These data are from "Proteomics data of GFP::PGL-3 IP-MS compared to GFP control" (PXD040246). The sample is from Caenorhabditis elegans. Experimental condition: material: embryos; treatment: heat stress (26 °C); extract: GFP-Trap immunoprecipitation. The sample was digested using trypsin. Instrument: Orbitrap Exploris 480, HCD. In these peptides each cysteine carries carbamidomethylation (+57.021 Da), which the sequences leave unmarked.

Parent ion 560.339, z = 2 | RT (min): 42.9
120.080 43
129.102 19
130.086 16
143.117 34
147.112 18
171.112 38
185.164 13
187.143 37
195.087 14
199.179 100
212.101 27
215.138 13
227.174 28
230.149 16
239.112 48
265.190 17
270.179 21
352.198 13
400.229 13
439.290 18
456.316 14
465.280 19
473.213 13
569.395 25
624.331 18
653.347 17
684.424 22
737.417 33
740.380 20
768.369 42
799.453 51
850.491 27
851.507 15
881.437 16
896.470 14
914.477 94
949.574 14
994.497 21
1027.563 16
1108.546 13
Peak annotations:
mz,ion
147.112,y1
624.331,y5
737.417,y6
850.491,y7
949.574,y8
171.112,b2
270.179,b3
129.102,y1-H2O
130.086,y1-NH3
230.149,y2-H2O
143.117,a2
Putative peptide: AVVLLYNVTK, probability 90%
PTMs: none
Elemental formula: C53H90N12O14
Calculated mass: 1118.6699 Da
Share of listed intensity explained: 24%
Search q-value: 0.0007
Protein match: Mitochondrial import inner membrane translocase subunit Tim21 (CELE_F32A11.1, O62198)
Taxon: Caenorhabditis elegans
Order taken from the database: A1-V2, Y6-T9